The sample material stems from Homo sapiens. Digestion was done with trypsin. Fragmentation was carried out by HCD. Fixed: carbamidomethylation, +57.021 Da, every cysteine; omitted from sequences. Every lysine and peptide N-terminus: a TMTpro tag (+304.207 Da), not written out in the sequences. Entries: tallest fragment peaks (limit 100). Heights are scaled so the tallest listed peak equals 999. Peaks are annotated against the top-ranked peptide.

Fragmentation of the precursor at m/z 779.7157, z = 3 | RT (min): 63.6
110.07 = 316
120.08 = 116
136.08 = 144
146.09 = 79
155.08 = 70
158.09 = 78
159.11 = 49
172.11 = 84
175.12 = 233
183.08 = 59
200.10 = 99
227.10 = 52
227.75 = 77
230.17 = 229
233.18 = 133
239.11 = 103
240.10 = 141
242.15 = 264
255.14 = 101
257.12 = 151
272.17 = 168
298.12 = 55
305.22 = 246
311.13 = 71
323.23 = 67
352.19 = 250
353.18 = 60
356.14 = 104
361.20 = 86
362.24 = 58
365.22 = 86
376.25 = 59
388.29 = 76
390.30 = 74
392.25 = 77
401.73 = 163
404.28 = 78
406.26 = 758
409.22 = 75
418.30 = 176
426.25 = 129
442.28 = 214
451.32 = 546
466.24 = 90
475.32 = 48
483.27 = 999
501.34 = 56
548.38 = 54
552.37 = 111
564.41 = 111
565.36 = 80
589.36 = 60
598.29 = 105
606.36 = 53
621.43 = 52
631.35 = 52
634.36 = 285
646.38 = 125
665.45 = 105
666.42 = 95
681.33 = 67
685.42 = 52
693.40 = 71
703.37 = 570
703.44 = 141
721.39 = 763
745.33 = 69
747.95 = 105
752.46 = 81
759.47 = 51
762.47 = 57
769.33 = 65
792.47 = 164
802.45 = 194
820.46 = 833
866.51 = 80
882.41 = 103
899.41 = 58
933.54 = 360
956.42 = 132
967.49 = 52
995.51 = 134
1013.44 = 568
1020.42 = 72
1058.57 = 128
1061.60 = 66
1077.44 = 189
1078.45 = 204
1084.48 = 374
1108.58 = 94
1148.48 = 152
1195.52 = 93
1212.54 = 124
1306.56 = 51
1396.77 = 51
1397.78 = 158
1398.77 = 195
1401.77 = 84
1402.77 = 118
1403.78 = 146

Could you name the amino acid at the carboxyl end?
R (arginine).

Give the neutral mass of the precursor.
Applying (m/z − 1.00728) × 3 yields 2336.125 Da.

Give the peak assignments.
483.27 -> y_5 | 820.46 -> b_5 | 721.39 -> b_4 | 406.26 -> b_1 | 703.37 -> b_4-18 | 1013.44 -> y_11-64 | 1084.48 -> y_12-64 | 933.54 -> b_6 | 634.36 -> b_3 | 242.15 -> internal LQ | 305.22 -> cleaved tag | 175.12 -> y_1 | 1078.45 -> y_11 iso1 | 802.45 -> b_5-18 | 1077.44 -> y_11 | 272.17 -> y_2 | 792.47 -> a_5 | 1148.48 -> y_12 | 257.12 -> internal QQ | 956.42 -> y_10-64 | 426.25 -> y_4 | 1212.54 -> y_13-64 | 598.29 -> y_6 | 255.14 -> y_2-17 | 200.10 -> internal QA | 466.24 -> y_5-17 | 172.11 -> internal QA-28 | 158.09 -> y_1-17 | 409.22 -> y_4-17 | 1020.42 -> y_10 | 693.40 -> a_4 | 155.08 -> internal GP | 745.33 -> y_7 | 681.33 -> y_7-64 | 1061.60 -> b_7 | 899.41 -> y_9-64 | 606.36 -> a_3 | 475.32 -> a_2

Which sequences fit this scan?
* TPMSVLQQAGGSMM[Oxidation]DGPGPR | probable, 90%
* TPMSVLQQAGGSM[Oxidation]MDGPGPR | unlikely, 10%
These differ only in where the modification sits.